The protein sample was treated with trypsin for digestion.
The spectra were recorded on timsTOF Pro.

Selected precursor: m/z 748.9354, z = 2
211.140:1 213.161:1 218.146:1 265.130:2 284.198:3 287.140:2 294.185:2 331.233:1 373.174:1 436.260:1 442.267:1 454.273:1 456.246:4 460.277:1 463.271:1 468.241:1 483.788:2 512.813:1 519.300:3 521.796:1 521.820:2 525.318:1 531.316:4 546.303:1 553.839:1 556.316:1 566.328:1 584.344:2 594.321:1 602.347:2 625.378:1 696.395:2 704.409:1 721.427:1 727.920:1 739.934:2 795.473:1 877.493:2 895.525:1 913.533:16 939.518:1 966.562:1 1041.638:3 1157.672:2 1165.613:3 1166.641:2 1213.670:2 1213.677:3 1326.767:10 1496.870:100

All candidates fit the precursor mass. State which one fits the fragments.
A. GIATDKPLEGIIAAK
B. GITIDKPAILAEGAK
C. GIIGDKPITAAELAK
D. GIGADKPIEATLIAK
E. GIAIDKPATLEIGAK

(C)

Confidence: 99%
Ions assigned:
ion	m/z
y2+	218.15
b3+	284.20
y3+	331.23
internal TAAE	373.17
y4-H2O+	442.27
b5+	456.25
y4+	460.28
b10++	483.79
y10-NH3++	512.81
b11++	519.30
y5+	531.32
b6-H2O+	566.33
b6+	584.34
y6+	602.35
p-H2O++	739.93
b9+	895.53
y9+	913.53
b10+	966.56
y10+	1041.64
b12+	1166.64
y12+	1213.68
y13+	1326.77
p+	1496.87